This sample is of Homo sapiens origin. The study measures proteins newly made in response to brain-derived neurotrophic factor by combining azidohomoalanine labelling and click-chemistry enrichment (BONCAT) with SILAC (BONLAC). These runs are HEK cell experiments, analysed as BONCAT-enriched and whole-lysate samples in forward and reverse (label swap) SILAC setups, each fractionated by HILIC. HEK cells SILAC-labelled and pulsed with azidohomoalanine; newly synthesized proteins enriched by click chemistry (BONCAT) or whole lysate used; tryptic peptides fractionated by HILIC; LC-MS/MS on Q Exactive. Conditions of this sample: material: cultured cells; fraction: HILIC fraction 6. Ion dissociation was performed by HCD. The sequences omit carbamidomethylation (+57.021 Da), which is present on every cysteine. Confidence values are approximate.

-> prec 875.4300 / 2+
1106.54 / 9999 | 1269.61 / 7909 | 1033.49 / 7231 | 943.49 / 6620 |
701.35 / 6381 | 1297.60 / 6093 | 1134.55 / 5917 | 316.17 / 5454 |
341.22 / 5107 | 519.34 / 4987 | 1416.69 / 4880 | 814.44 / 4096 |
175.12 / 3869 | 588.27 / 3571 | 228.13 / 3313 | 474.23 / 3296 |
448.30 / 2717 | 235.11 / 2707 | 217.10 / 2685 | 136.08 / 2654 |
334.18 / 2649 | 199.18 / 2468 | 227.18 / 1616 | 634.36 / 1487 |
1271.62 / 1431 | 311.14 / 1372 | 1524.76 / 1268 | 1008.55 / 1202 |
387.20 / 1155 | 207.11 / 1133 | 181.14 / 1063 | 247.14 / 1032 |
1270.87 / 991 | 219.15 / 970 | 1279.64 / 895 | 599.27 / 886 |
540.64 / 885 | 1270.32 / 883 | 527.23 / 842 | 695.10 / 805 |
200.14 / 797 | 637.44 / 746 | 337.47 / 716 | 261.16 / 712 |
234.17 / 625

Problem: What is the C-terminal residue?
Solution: Arginine, R.

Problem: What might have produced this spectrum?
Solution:
1. FSVFYYEILNSPDR	high, 99%

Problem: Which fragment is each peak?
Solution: y1 at 175.12, y3 at 387.20, y4 at 474.23, y5 at 588.27, y6 at 701.35, y7 at 814.44, y8 at 943.49, y9 at 1106.54, y10 at 1269.61, y11 at 1416.69, b2 at 235.11, b3 at 334.18, b2-H2O at 217.10, b3-H2O at 316.17, a2 at 207.11, internal-IL-CO at 199.18, internal-LN-CO at 200.14, internal-VF-CO at 219.15, internal-IL at 227.18, internal-LN at 228.13, internal-VF at 247.14, internal-FY at 311.14, internal-ILN at 341.22, immonium Y at 136.08